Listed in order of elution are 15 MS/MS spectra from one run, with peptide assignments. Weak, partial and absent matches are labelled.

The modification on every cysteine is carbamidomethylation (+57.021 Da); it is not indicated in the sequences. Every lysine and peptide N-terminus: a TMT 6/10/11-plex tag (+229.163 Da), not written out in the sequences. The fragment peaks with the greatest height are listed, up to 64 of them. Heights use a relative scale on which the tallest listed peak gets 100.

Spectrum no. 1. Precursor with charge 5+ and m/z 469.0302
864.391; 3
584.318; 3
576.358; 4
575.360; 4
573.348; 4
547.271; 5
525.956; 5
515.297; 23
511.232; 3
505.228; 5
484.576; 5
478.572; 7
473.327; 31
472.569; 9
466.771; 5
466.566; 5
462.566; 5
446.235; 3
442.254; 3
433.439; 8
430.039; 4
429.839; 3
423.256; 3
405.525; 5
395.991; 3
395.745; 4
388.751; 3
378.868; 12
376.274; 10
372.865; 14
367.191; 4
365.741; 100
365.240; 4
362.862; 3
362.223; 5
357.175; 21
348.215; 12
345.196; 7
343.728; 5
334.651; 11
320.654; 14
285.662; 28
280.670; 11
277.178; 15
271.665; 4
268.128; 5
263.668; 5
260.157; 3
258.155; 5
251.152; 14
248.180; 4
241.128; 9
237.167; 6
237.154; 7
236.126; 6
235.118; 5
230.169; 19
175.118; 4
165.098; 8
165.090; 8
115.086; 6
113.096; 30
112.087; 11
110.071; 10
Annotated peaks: 376.274 [y1 +K] | 473.327 [y2 +P] | 237.167 [y2^2] | 365.741 [y4^2 +TR] | 423.256 [y5^2 +D] | 466.771 [y6^2 +S] | 515.297 [y7^2 +P] | 345.196 [b1 +D] | 251.152 [b2^2 +R] | 334.651 [b3^2 +S[+79.9663]] | 285.662 [b3-H3PO4^2] | 235.118 [PH internal] | 258.155 [TR internal] | 110.071 [imm. H] | 112.087 [imm. R-NH3] | 230.169 [tag ion]
Peptide matches:
- DRS[+79.9663]PHRSS[+79.9663]PSDTRPK (80%)
- DRS[+79.9663]PHRS[+79.9663]SPSDTRPK (15%)
From protein: PHD finger protein 6 (PHF6, Q8IWS0)

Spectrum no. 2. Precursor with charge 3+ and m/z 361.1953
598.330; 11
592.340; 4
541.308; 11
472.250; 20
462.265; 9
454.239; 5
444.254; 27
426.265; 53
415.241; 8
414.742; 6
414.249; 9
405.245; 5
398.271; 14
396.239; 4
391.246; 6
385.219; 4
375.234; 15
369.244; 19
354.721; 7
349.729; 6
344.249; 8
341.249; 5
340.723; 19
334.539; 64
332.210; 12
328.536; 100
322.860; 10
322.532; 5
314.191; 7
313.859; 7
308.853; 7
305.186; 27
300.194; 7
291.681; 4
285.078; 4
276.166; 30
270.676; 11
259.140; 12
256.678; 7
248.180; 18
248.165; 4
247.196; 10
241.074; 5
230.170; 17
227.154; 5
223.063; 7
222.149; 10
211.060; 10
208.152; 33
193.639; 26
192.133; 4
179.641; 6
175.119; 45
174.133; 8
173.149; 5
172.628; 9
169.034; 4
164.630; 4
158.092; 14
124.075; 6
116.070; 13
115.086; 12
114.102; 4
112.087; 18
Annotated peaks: 175.119 [y1 +R] | 276.166 [y2 +T] | 375.234 [y3 +V] | 193.639 [b1^2 +R] | 222.149 [b2^2 +G] | 270.676 [b3^2 +P] | 158.092 [y1-NH3] | 259.140 [y2-NH3] | 444.254 [y4-H3PO4] | 541.308 [y5-H3PO4] | 598.330 [y6-H3PO4] | 426.265 [b2-NH3] | 305.186 [b4-H3PO4^2] | 354.721 [b5-H3PO4^2] | 405.245 [b6-H3PO4^2] | 328.536 [parent-H3PO4^3] | 112.087 [imm. R-NH3] | 230.170 [tag ion]
Peptide matches:
- RGPS[+79.9663]VTR (99%)
Calculated monoisotopic mass: 1080.5644 Da
Explained intensity: 50%
From protein: Chloride channel protein 2 (CLCN2, P51788)
Order not shown by the fragments: none

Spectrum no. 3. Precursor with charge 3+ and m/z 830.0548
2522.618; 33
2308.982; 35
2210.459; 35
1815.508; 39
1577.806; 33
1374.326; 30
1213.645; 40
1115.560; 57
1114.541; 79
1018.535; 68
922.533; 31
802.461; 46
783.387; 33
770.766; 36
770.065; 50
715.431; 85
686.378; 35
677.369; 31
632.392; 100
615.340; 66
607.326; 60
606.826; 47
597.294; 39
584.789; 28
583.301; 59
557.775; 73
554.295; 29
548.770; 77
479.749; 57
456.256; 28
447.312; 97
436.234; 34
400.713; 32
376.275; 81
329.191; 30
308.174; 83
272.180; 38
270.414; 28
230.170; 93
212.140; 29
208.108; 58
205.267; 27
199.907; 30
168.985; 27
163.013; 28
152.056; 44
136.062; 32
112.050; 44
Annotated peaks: 376.275 [y1 +K] | 447.312 [y2 +A] | 632.392 [y4 +GQ] | 615.340 [b3 +RND] | 308.174 [b3^2] | 400.713 [b5^2 +GQ] | 436.234 [b6^2 +A] | 479.749 [b7^2 +S] | 715.431 [y5-CH4SO] | 802.461 [y6-CH4SO] | 1018.535 [y8-CH4SO] | 783.387 [b5-NH3] | 1114.541 [b9-H3PO4] | 557.775 [b9-H3PO4^2] | 230.170 [tag ion]
Peptide matches:
- RNDGQASSS[+79.9663]PPSESM[+15.9949]GQAK (75%)
- RNDGQASS[+79.9663]SPPSESM[+15.9949]GQAK (10%)
From protein: Protein SLX4IP (SLX4IP, Q5VYV7)

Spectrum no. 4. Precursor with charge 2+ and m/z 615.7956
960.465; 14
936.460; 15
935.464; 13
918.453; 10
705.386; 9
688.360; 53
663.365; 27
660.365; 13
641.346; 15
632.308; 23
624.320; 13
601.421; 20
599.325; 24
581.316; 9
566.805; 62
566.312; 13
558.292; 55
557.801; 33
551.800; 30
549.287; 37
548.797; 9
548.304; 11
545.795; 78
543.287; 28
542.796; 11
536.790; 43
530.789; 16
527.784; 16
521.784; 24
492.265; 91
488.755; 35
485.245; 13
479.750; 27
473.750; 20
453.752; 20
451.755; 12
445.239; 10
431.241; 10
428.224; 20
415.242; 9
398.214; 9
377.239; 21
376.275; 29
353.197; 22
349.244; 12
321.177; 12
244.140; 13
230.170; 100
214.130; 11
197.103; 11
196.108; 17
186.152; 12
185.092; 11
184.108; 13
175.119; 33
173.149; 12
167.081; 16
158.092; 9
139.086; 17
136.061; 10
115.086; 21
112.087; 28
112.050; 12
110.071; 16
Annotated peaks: 175.119 [y1 +R] | 377.239 [b1 +F] | 492.265 [b2 +D] | 549.287 [b3 +G] | 705.386 [b4 +R] | 353.197 [b4^2] | 445.239 [b6^2 +PS] | 158.092 [y1-NH3] | 244.140 [y2-H3PO4] | 428.224 [y4-H3PO4] | 641.346 [y6-H3PO4] | 321.177 [y6-H3PO4^2] | 688.360 [b4-NH3] | 479.750 [b7-H3PO4^2] | 349.244 [a1] | 566.805 [parent-H3PO4^2] | 398.214 [GRPS internal] | 112.087 [imm. R-NH3] | 230.170 [tag ion]
Peptide matches:
- FDGRPSS[+79.9663]R (98%)
Calculated monoisotopic mass: 1229.5757 Da
Explained intensity: 40%
From protein: Kin of IRRE-like protein 1 (KIRREL1, Q96J84)
Order not shown by the fragments: P5-S6

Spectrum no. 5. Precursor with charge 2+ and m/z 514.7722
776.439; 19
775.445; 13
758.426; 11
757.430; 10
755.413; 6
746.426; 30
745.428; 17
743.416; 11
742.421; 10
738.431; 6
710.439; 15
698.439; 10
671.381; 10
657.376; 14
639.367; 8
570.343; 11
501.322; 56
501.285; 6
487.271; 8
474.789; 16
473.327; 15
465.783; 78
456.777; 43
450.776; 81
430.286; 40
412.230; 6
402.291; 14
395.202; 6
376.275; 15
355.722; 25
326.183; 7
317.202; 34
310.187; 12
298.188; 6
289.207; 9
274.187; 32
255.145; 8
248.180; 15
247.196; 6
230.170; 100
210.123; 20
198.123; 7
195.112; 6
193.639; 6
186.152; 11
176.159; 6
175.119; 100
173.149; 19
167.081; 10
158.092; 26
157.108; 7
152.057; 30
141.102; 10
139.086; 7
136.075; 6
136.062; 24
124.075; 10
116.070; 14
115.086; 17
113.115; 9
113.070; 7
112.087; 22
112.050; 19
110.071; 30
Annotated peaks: 175.119 [y1 +R] | 274.187 [y2 +V] | 317.202 [b1 +S] | 430.286 [b2 +I] | 501.322 [b3 +A] | 157.108 [y1-H2O] | 158.092 [y1-NH3] | 570.343 [b4-H2O] | 657.376 [b5-H3PO4] | 289.207 [a1] | 402.291 [a2] | 473.327 [a3] | 465.783 [parent-H3PO4^2] | 112.087 [imm. R-NH3] | 230.170 [tag ion]
Peptide matches:
- SIASS[+79.9663]VR (80%)
- SIAS[+79.9663]SVR (15%)
From protein: Protein KRI1 homolog (KRI1, Q8N9T8)

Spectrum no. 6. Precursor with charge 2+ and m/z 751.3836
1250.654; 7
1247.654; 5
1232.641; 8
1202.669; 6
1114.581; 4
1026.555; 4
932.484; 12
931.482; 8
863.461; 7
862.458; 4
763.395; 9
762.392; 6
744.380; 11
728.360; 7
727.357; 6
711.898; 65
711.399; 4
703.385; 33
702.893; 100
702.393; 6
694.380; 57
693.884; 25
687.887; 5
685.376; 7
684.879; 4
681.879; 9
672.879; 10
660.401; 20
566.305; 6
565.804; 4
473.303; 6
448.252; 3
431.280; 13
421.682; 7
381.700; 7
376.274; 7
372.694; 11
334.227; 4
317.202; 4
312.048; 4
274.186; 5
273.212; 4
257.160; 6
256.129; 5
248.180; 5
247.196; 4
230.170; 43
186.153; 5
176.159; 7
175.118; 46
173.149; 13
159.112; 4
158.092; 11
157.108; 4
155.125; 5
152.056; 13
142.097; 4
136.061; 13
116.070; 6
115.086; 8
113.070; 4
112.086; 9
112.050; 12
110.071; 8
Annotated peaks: 175.118 [y1 +R] | 274.186 [y2 +V] | 448.252 [y4 +SS] | 660.401 [y6 +IV] | 862.458 [y8 +SD] | 317.202 [b1 +S] | 473.303 [b2 +R] | 421.682 [b5^2 +S[+79.9663]SD] | 157.108 [y1-H2O] | 158.092 [y1-NH3] | 257.160 [y2-NH3] | 931.482 [y9-H3PO4] | 744.380 [b5-H3PO4] | 372.694 [b5-H3PO4^2] | 565.804 [b9-H3PO4^2] | 702.393 [parent-H3PO4^2] | 112.086 [imm. R-NH3] | 230.170 [tag ion] | 566.305 [b9-H3PO4^2 iso1]
Peptide matches:
- SRS[+79.9663]SDIVSSVR (85%)
- SRSS[+79.9663]DIVSSVR (15%)
Calculated monoisotopic mass: 1500.7500 Da
Explained intensity: 28%
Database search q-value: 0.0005
From protein: GTPase-activating protein and VPS9 domain-containing protein 1 (GAPVD1, Q14C86)
Order not shown by the fragments: S4-D5, I6-V7

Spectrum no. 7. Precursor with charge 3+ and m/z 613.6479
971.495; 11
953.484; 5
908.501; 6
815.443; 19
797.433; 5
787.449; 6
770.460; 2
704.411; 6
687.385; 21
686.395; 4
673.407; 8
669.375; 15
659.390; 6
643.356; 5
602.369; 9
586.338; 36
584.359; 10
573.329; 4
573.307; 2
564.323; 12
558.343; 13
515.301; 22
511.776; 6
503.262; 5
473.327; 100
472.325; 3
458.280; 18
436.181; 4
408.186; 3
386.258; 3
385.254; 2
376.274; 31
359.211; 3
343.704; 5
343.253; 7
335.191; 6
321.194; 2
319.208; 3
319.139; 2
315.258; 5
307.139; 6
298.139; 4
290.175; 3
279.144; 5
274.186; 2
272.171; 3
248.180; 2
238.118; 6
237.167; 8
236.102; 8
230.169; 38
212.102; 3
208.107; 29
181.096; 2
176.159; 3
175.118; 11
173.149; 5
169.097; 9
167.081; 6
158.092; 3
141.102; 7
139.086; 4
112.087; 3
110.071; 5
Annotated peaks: 376.274 [y1 +K] | 473.327 [y2 +P] | 237.167 [y2^2] | 602.369 [y3 +E] | 673.407 [y4 +A] | 770.460 [y5 +P] | 343.253 [b1 +I] | 458.280 [b2 +D] | 515.301 [b3 +G] | 586.338 [b4 +A] | 687.385 [b5 +T] | 815.443 [b6 +Q] | 584.359 [y3-H2O] | 669.375 [b5-H2O] | 797.433 [b6-H2O] | 971.495 [b8-H3PO4] | 315.258 [a1] | 558.343 [a4] | 659.390 [a5] | 787.449 [a6] | 141.102 [PA-CO internal] | 169.097 [PA internal] | 298.139 [PAE internal] | 230.169 [tag ion]
Peptide matches:
- IDGATQSS[+79.9663]PAEPK (85%)
- IDGATQS[+79.9663]SPAEPK (15%)
Calculated monoisotopic mass: 1837.9229 Da
Explained intensity: 67%
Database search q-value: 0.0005
From protein: Leucine-rich repeat flightless-interacting protein 1 (LRRFIP1, Q32MZ4)
Order not shown by the fragments: S7-S8

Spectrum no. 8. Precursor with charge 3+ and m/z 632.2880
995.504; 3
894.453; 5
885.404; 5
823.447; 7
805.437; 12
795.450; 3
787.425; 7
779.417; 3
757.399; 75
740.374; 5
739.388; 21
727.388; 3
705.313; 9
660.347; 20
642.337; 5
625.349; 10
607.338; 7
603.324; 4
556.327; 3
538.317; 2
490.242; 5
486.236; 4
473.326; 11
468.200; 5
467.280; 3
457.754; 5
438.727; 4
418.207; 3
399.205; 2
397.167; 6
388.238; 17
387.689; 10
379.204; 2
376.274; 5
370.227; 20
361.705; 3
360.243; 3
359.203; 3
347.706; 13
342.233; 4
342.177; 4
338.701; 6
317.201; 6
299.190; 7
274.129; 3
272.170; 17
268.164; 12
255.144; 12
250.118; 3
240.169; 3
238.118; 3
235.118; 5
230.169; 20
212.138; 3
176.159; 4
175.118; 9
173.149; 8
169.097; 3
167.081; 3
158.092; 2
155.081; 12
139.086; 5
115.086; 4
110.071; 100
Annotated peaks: 175.118 [y1 +R] | 272.170 [y2 +P] | 359.203 [y3 +S] | 490.242 [y4 +M] | 603.324 [y5 +L] | 660.347 [y6 +G] | 757.399 [y7 +P] | 379.204 [y7^2] | 894.453 [y8 +H] | 317.201 [b1 +S] | 388.238 [b2 +A] | 556.327 [b4 +PA] | 158.092 [y1-NH3] | 255.144 [y2-NH3] | 342.177 [y3-NH3] | 642.337 [y6-H2O] | 739.388 [y7-H2O] | 740.374 [y7-NH3] | 438.727 [y8-H2O^2] | 370.227 [b2-H2O] | 467.280 [b3-H2O] | 538.317 [b4-H2O] | 625.349 [b5-H3PO4] | 705.313 [b5-H2O] | 360.243 [a2] | 155.081 [PG internal] | 169.097 [AP internal] | 235.118 [HP internal] | 268.164 [PGL internal] | 399.205 [PGLM internal] | 486.236 [PGLMS internal] | 110.071 [imm. H] | 230.169 [tag ion]
Peptide matches:
- SAPAS[+79.9663]PT[+79.9663]HPGLMSPR (55%)
- S[+79.9663]APAS[+79.9663]PTHPGLMSPR (20%)
- S[+79.9663]APASPT[+79.9663]HPGLMSPR (20%)
From protein: Forkhead box protein K1 (FOXK1, P85037)

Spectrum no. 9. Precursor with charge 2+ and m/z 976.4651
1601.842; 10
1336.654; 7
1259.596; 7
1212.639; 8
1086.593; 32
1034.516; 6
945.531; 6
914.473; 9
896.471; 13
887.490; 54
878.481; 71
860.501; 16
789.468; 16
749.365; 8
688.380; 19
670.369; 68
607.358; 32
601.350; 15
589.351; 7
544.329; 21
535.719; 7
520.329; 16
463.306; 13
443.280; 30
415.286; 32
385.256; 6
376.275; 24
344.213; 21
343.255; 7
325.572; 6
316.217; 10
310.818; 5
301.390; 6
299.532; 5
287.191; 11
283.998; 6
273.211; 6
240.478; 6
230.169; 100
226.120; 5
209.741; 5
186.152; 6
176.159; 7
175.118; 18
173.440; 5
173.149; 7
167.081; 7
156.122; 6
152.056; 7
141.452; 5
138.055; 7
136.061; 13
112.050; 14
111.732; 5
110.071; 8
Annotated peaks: 376.275 [y1 +K] | 463.306 [y2 +S] | 520.329 [y3 +G] | 607.358 [y4 +S] | 287.191 [b1 +G] | 344.213 [b2 +G] | 443.280 [b3 +V] | 544.329 [b4 +T] | 601.350 [b5 +G] | 589.351 [y4-H2O] | 789.468 [y6-H3PO4] | 860.501 [y7-H3PO4] | 1086.593 [y9-H3PO4] | 670.369 [b6-H3PO4] | 896.471 [b8-H3PO4] | 316.217 [a2] | 415.286 [a3] | 230.169 [tag ion]
Peptide matches:
- GGVTGS[+79.9663]PEAS[+79.9663]ISGSK (95%)
- GGVTGS[+79.9663]PEASIS[+79.9663]GSK (5%)
Calculated monoisotopic mass: 1950.9106 Da
Explained intensity: 55%
From protein: Neuroblast differentiation-associated protein AHNAK (AHNAK, Q09666)
Order not shown by the fragments: S6-I11

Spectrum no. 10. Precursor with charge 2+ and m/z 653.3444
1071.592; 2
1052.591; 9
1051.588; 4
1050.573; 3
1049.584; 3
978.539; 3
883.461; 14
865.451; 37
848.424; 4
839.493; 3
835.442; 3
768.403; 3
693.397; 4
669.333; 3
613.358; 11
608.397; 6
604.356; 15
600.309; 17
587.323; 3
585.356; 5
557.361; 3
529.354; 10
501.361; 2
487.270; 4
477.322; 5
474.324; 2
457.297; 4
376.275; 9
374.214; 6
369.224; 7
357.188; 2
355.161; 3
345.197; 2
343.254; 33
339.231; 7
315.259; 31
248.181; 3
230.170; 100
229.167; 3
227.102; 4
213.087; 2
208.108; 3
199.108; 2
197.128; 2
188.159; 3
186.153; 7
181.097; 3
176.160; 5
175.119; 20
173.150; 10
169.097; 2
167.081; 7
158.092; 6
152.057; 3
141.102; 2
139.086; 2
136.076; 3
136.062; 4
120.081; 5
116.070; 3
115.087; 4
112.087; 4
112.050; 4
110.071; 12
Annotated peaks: 175.119 [y1 +R] | 374.214 [y3 +QA] | 600.309 [y5 +PE] | 343.254 [b1 +I] | 158.092 [y1-NH3] | 357.188 [y3-NH3] | 669.333 [y6-H3PO4] | 768.403 [y7-H3PO4] | 865.451 [y8-H3PO4] | 608.397 [b4-H3PO4] | 315.259 [a1] | 604.356 [parent-H3PO4^2] | 355.161 [PEQ internal] | 112.087 [imm. R-NH3] | 230.170 [tag ion]
Peptide matches:
- IPVS[+79.9663]PEQAR (99%)
Calculated monoisotopic mass: 1304.6693 Da
Explained intensity: 56%
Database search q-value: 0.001
From protein: Actin-related protein 8 (ACTR8, Q9H981)
Order not shown by the fragments: P2-S4, P5-E6, Q7-A8

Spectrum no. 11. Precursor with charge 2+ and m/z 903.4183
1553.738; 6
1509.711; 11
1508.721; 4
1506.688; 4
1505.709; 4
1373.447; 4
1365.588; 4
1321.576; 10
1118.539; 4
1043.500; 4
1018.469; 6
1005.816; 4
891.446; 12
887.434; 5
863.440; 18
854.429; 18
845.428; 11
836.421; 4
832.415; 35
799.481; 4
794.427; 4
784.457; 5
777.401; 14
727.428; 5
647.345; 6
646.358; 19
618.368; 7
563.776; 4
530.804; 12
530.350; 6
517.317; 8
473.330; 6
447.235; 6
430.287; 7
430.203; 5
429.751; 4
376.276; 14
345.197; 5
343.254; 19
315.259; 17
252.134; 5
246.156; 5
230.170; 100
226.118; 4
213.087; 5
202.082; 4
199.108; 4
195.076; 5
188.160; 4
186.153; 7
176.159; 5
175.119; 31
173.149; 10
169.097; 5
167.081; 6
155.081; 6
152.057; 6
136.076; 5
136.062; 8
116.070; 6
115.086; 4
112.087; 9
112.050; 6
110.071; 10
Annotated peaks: 175.119 [y1 +R] | 246.156 [y2 +A] | 447.235 [y4 +NS] | 647.345 [y6 +TV] | 343.254 [b1 +L] | 430.287 [b2 +S] | 517.317 [b3 +S] | 646.358 [b4 +E] | 777.401 [b5 +M] | 891.446 [b6 +N] | 430.203 [y4-NH3] | 315.259 [a1] | 618.368 [a4] | 854.429 [parent-H3PO4^2] | 112.087 [imm. R-NH3] | 230.170 [tag ion]
Peptide matches:
- LSSEMNTS[+79.9663]TVNSAR (65%)
- LSSEMNT[+79.9663]STVNSAR (30%)
From protein: Lamin-B1 (LMNB1, P20700)

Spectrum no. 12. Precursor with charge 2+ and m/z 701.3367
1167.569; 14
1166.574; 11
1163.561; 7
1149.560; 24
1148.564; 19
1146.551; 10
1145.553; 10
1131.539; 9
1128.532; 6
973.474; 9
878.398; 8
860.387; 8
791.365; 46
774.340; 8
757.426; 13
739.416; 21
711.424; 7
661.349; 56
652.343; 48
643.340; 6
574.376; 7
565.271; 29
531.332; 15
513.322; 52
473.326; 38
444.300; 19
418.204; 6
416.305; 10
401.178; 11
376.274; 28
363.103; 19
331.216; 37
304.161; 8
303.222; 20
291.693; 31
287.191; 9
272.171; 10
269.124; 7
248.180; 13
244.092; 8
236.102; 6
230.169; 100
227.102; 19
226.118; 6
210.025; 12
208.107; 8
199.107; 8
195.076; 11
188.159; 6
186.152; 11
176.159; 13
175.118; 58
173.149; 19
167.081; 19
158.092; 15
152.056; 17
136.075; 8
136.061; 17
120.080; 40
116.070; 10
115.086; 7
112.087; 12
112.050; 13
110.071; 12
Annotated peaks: 175.118 [y1 +R] | 304.161 [y2 +E] | 418.204 [y3 +N] | 565.271 [y4 +F] | 791.365 [y6 +PE] | 331.216 [b1 +T] | 444.300 [b2 +L] | 158.092 [y1-NH3] | 401.178 [y3-NH3] | 774.340 [y6-NH3] | 860.387 [y7-H3PO4] | 973.474 [y8-H3PO4] | 513.322 [b3-H3PO4] | 739.416 [b5-H3PO4] | 303.222 [a1] | 416.305 [a2] | 652.343 [parent-H3PO4^2] | 112.087 [imm. R-NH3] | 120.080 [imm. F] | 230.169 [tag ion]
Peptide matches:
- TLS[+79.9663]PEFNER (99%)
Calculated monoisotopic mass: 1400.6540 Da
Explained intensity: 48%
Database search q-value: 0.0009
From protein: Extended synaptotagmin-1 (ESYT1, Q9BSJ8)
Order not shown by the fragments: P4-E5

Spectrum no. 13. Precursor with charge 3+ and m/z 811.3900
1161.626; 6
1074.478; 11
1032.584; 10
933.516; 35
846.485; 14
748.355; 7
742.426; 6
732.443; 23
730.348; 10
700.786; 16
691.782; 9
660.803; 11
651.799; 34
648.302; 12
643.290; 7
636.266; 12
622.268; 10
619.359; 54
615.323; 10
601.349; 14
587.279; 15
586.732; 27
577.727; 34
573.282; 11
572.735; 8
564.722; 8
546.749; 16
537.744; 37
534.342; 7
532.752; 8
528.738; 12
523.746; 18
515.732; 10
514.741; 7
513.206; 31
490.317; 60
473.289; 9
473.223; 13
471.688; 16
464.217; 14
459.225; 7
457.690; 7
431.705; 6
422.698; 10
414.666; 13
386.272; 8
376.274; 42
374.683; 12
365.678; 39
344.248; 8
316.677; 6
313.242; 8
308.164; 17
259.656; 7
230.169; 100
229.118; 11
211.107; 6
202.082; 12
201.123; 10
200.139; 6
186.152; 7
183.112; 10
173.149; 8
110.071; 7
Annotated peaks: 376.274 [y1 +K] | 490.317 [y2 +N] | 619.359 [y3 +E] | 732.443 [y4 +L] | 846.485 [y5 +N] | 933.516 [y6 +S] | 1032.584 [y7 +V] | 1161.626 [y8 +E] | 386.272 [b1 +R] | 414.666 [b4^2 +CS[+79.9663]D] | 471.688 [b5^2 +N] | 586.732 [b7^2 +TE] | 636.266 [b8^2 +V] | 700.786 [b9^2 +E] | 473.289 [y2-NH3] | 601.349 [y3-H2O] | 615.323 [b3-H3PO4] | 308.164 [b3-H3PO4^2] | 730.348 [b4-H3PO4] | 365.678 [b4-H3PO4^2] | 422.698 [b5-H3PO4^2] | 473.223 [b6-H3PO4^2] | 513.206 [b6-H2O^2] | 1074.478 [b7-H3PO4] | 537.744 [b7-H3PO4^2] | 577.727 [b7-H2O^2] | 587.279 [b8-H3PO4^2] | 651.799 [b9-H3PO4^2] | 691.782 [b9-H2O^2] | 201.123 [EV-CO internal] | 202.082 [SN internal] | 211.107 [EV-H2O internal] | 229.118 [EV internal] | 230.169 [tag ion]
Peptide matches:
- RCS[+79.9663]DNTEVEVSNLENK (99%)
Calculated monoisotopic mass: 2431.1456 Da
Explained intensity: 74%
From protein: Anillin (ANLN, Q9NQW6)
Order not shown by the fragments: C2-D4, T6-E7

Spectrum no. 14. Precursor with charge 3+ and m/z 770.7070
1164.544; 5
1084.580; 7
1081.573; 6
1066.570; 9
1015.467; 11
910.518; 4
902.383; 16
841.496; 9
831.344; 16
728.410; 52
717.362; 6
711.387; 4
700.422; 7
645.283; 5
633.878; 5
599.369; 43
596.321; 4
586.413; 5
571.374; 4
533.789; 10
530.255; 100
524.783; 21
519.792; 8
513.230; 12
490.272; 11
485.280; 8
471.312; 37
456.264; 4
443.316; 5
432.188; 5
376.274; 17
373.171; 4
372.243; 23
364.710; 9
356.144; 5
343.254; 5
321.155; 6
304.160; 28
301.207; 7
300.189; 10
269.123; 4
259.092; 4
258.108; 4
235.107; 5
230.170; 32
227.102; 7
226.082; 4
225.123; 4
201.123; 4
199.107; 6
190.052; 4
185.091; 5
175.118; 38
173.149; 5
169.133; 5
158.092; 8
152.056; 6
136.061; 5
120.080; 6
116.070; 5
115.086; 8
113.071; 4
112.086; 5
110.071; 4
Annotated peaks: 175.118 [y1 +R] | 304.160 [y2 +E] | 530.255 [y4 +PE] | 645.283 [y5 +D] | 831.344 [y7 +GE] | 902.383 [y8 +A] | 1015.467 [y9 +L] | 301.207 [b1 +A] | 372.243 [b2 +A] | 471.312 [b3 +V] | 599.369 [b4 +Q] | 728.410 [b5 +E] | 841.496 [b6 +L] | 158.092 [y1-NH3] | 513.230 [y4-NH3] | 711.387 [b5-NH3] | 910.518 [b7-H3PO4] | 1084.580 [b9-H3PO4] | 1164.544 [b9-H2O] | 443.316 [a3] | 571.374 [a4] | 700.422 [a5] | 199.107 [PE-CO internal] | 201.123 [SI internal] | 227.102 [PE internal] | 258.108 [QE internal] | 259.092 [EE internal] | 356.144 [PEE internal] | 112.086 [imm. R-NH3] | 230.170 [tag ion]
Peptide matches:
- AAVQELS[+79.9663]SSILAGEDPEER (60%)
- AAVQELSS[+79.9663]SILAGEDPEER (20%)
- AAVQELSSS[+79.9663]ILAGEDPEER (15%)
From protein: Presenilin-1 (PSEN1, P49768)

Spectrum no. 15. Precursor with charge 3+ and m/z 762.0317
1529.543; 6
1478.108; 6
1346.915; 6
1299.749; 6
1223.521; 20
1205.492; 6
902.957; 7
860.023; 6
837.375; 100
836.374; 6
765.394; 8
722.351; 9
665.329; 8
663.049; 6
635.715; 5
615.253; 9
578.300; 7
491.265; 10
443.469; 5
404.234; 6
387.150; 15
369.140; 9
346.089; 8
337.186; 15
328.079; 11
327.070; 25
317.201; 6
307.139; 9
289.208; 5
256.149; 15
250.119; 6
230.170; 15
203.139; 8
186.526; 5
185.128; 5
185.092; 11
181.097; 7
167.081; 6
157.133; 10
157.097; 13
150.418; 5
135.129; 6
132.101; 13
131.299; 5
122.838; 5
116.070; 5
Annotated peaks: 132.101 [y1 +L] | 203.139 [y2 +A] | 317.201 [b1 +S] | 404.234 [b2 +S] | 491.265 [b3 +S] | 578.300 [b4 +S] | 665.329 [b5 +S] | 722.351 [b6 +G] | 837.375 [b7 +D] | 1223.521 [b11] | 185.128 [y2-H2O] | 289.208 [a1] | 157.097 [PS-CO internal] | 167.081 [PS-H2O internal] | 185.092 [PS internal] | 387.150 [DPSS internal] | 230.170 [tag ion]
Peptide matches:
- SSSSSGDPSSDPLGS[+79.9663]PTLLAL (85%)
- SSSSSGDPSSDPLGSPT[+79.9663]LLAL (15%)
Calculated monoisotopic mass: 2283.0722 Da
Explained intensity: 53%
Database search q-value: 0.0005
From protein: Fos-related antigen 1 (FOSL1, P15407)
Order not shown by the fragments: P8-D11, P12-L19

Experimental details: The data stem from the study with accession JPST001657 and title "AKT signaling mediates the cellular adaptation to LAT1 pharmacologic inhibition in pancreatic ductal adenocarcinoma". Species: Homo sapiens. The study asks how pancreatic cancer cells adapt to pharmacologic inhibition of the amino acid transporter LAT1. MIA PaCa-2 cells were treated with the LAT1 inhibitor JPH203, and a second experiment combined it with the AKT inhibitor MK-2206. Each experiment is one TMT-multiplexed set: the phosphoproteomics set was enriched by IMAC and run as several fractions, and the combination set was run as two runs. Proteolytic enzyme: trypsin. Tandem mass spectra were obtained on Q Exactive.